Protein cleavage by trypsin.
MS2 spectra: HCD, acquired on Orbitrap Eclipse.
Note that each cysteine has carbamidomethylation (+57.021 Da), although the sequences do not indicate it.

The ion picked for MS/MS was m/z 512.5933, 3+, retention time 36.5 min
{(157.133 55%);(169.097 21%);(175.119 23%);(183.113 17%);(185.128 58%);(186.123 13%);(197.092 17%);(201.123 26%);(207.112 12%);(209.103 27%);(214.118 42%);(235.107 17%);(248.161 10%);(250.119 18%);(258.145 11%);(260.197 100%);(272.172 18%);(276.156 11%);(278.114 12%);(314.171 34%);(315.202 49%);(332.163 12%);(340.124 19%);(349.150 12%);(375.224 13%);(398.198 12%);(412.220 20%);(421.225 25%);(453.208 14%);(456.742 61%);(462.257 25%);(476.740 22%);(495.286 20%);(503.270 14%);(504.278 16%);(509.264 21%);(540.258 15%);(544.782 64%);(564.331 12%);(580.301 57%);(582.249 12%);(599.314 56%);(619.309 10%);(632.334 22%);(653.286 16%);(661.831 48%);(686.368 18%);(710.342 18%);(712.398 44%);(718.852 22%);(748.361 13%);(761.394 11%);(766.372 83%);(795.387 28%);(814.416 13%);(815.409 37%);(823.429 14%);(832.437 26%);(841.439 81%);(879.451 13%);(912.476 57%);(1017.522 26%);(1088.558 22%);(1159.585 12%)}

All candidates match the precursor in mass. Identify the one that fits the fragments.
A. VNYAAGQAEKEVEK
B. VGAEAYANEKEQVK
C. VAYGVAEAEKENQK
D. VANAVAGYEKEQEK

Option A. A count of matched b and y ions gives 13 for A, 1 for B, 2 for C and 2 for D.

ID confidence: high
Ions assigned:
276.156  y2
375.224  y3
761.394  y6
832.437  y7
1017.522  y9
509.264  y9^2+
1088.558  y10
544.782  y10^2+
1159.585  y11
580.301  y11^2+
661.831  y12^2+
718.852  y13^2+
214.118  b2
258.145  y2-H2O
815.409  y7-NH3
710.342  y13-NH3^2+
197.092  b2-NH3
186.123  a2
349.150  NYA internal
Apparently also in the isolation window: LAELHSDLK [z=2] - b2 185.128, y2 260.197, b3 314.171, y4 462.257, y5 599.314, y6 712.398, b7 766.372, y7 841.439, b8 879.451, y8 912.476